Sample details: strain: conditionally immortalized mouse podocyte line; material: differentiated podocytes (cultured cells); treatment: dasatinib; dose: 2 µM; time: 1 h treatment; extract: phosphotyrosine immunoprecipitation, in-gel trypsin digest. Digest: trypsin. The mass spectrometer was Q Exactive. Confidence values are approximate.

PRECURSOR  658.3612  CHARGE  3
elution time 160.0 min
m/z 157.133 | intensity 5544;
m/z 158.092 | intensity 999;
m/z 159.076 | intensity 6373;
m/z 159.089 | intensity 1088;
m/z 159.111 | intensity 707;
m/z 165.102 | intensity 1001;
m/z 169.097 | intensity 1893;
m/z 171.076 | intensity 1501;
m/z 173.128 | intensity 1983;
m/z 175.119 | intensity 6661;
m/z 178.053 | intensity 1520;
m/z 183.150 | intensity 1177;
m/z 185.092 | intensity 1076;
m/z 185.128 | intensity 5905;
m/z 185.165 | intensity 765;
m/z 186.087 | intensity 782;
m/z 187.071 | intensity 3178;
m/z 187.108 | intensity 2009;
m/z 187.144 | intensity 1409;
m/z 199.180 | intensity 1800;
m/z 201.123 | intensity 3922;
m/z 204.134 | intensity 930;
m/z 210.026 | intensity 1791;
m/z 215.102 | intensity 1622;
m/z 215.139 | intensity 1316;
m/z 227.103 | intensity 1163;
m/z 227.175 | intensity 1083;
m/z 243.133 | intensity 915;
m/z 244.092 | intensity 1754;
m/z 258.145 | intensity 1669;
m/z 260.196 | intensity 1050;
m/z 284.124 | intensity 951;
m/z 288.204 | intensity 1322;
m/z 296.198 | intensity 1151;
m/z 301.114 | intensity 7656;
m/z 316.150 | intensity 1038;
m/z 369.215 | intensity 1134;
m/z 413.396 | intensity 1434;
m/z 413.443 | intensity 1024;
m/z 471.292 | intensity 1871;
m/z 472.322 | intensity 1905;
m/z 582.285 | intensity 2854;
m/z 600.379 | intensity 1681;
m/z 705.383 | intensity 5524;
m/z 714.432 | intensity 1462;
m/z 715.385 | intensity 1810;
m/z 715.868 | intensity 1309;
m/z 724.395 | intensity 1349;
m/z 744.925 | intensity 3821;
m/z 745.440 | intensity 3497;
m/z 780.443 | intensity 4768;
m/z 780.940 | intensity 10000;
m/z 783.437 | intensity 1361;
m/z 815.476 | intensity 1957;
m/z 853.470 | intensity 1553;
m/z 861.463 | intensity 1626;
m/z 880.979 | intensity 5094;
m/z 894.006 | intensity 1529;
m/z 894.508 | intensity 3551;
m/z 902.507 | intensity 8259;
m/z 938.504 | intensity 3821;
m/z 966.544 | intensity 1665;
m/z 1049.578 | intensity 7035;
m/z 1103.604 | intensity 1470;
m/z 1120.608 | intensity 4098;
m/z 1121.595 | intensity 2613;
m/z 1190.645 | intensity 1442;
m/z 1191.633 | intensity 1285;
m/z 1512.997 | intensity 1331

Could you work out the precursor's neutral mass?
Mass (neutral) 1972.062 Da, computed as (m/z − 1.00728) × 3.

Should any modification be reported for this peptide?
No.

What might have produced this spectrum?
{"DAGGIAGLKSHLEYLSTLK": "99%"}

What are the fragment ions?
a2: 159.076
internal-AGG: 186.087
b2: 187.071
b3: 244.092
y2: 260.196
b4: 301.114
y13^2+: 744.925
y14^2+: 780.443
b9: 783.437
y7: 853.470
y17^2+: 894.006
y8: 966.544
y9: 1103.604
b12: 1120.608
y10: 1190.645